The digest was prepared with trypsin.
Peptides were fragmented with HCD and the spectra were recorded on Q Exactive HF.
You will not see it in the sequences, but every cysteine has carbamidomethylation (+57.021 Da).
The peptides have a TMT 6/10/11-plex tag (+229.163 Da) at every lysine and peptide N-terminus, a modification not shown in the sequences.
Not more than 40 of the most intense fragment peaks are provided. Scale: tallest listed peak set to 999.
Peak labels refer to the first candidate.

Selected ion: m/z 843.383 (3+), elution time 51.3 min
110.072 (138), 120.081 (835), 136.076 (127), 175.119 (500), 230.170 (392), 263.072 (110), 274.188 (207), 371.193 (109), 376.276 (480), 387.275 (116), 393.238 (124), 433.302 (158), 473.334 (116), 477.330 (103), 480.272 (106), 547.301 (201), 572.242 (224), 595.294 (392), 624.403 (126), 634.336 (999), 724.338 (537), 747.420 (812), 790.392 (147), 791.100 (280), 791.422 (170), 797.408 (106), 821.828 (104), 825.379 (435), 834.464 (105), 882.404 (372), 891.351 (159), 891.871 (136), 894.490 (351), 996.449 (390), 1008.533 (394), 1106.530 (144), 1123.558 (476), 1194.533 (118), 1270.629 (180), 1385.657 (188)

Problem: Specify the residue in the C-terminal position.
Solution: R = arginine.

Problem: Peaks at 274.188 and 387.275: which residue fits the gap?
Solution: They sit 113.087 apart, and that matches leucine or isoleucine (L/I) (residue mass 113.084).

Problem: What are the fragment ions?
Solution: {"imm. F": 120.081, "imm. Y": 136.076, "y_1": 175.119, "whole tag": 230.170, "internal M[Oxidation]D": 263.072, "y_2": 274.188, "y_3": 387.275, "b_1": 393.238, "y_4": 547.301, "b_3": 595.294, "y_5": 634.336, "b_4": 724.338, "y_6": 747.420, "b_5": 825.379, "b_6": 882.404, "y_7": 894.490, "b_7": 996.449, "y_8": 1008.533, "y_9-NH3": 1106.530, "y_9": 1123.558, "y_10": 1270.629, "y_11": 1385.657}

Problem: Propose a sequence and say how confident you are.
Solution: YSDETGNM[Oxidation]DFDNFISCLVR (99%)

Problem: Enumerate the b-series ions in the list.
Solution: b1, b3, b4, b5, b6 and b7.